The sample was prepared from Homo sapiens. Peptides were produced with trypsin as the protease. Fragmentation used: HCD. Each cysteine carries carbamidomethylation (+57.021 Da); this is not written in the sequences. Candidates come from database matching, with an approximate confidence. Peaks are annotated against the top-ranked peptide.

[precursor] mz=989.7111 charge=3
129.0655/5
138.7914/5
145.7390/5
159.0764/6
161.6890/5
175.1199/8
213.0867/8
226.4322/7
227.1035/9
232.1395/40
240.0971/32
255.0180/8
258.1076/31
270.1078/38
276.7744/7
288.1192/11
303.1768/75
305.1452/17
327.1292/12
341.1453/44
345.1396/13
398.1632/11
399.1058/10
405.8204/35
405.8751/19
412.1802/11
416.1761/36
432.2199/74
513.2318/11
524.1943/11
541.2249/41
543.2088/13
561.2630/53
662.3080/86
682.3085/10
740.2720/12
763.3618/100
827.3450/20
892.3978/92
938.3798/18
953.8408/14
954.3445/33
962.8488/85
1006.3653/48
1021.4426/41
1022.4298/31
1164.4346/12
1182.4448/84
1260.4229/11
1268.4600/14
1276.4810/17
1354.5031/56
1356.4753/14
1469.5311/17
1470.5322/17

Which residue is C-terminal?
R, arginine.

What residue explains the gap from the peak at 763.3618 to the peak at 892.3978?
The residue mass of glutamate (E) is 129.0426, which matches the gap of 129.0360.

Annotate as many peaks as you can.
internal AG at 129.07, b2 at 159.08, y1 at 175.12, internal PD at 213.09, internal PE at 227.10, y2 at 232.14, internal EQ-18 at 240.10, internal EQ at 258.11, b3-18 at 270.11, b3 at 288.12, y3 at 303.18, internal SEQ-18 at 327.13, internal PEN at 341.15, internal SEQ at 345.14, b4-18 at 398.16, internal PENA at 412.18, b4 at 416.18, y4 at 432.22, b5 at 513.23, internal PENAE at 541.22, y5 at 561.26, y6 at 662.31, y7 at 763.36, b8 at 827.35, y8 at 892.40, b9-18 at 938.38, y17-18^2 at 953.84, y17-17^2 at 954.34, y17^2 at 962.85, y18^2 at 1006.37, y9 at 1021.44, y10-17 at 1164.43, y23^2 at 1276.48

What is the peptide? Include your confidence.
ASEQPENAESPDN[+0.9840]EDGDCEETTEEAGR
How sure: 99%

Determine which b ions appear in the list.
b2, b3, b4, b5 and b8.